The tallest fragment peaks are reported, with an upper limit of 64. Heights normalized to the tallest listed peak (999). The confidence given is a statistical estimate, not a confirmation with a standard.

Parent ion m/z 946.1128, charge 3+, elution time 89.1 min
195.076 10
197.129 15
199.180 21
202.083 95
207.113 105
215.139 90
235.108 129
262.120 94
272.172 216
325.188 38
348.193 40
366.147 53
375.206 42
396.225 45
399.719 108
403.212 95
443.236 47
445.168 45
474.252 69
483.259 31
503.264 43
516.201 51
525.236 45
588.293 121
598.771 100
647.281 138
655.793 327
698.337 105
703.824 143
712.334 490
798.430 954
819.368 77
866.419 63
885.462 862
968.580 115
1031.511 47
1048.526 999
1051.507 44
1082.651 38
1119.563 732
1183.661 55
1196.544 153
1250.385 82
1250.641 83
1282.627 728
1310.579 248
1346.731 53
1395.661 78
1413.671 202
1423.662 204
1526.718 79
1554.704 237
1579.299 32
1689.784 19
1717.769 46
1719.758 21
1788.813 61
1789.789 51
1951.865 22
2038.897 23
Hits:
1) NSDQAFRTEFNLMYAYSPLNAMPR 0.99
Mods: none
Chemical formula: C125H186N34O38S2
Monoisotopic mass: 2835.3109 Da
Share of listed intensity explained: 89%
Bonds covered: 17 of 23
Precursor neutral mass: 2835.317 Da
Assignments:
195.076 10 unknown
197.129 15 unknown
199.180 21 unknown
202.083 95 b2
207.113 105 int(YA-CO)
215.139 90 unknown
235.108 129 int(YA)
262.120 94 int(FN)
272.172 216 y2
325.188 38 int(PLN)
348.193 40 unknown
366.147 53 int(MYA)
375.206 42 int(FNL)
396.225 45 int(PLNA)
399.719 108 y7++
403.212 95 y3
443.236 47 y8++
445.168 45 b4
474.252 69 y4
483.259 31 unknown
503.264 43 unknown
516.201 51 b5
525.236 45 b9++
588.293 121 y5
598.771 100 b10++
647.281 138 b11-NH3++
655.793 327 b11++
698.337 105 y12-H2O++
703.824 143 b12-NH3++
712.334 490 b12++
798.430 954 y7
819.368 77 b7
866.419 63 unknown
885.462 862 y8
968.580 115 unknown
1031.511 47 unknown
1048.526 999 y9
1051.507 44 unknown
1082.651 38 unknown
1119.563 732 y10
1183.661 55 unknown
1196.544 153 b10
1250.385 82 unknown
1250.641 83 unknown
1282.627 728 y11
1310.579 248 b11
1346.731 53 unknown
1395.661 78 y12-H2O
1413.671 202 y12
1423.662 204 b12
1526.718 79 unknown
1554.704 237 b13
1579.299 32 unknown
1689.784 19 unknown
1717.769 46 b14
1719.758 21 unknown
1788.813 61 b15
1789.789 51 unknown
1951.865 22 b16
2038.897 23 b17

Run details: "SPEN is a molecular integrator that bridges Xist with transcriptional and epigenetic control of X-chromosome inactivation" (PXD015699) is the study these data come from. Taxon: Mus musculus. The sample: material: nuclear extract; extract: GFP-trap immunoprecipitate. Protein digestion was performed with trypsin. Measured on Q Exactive HF-X (HCD).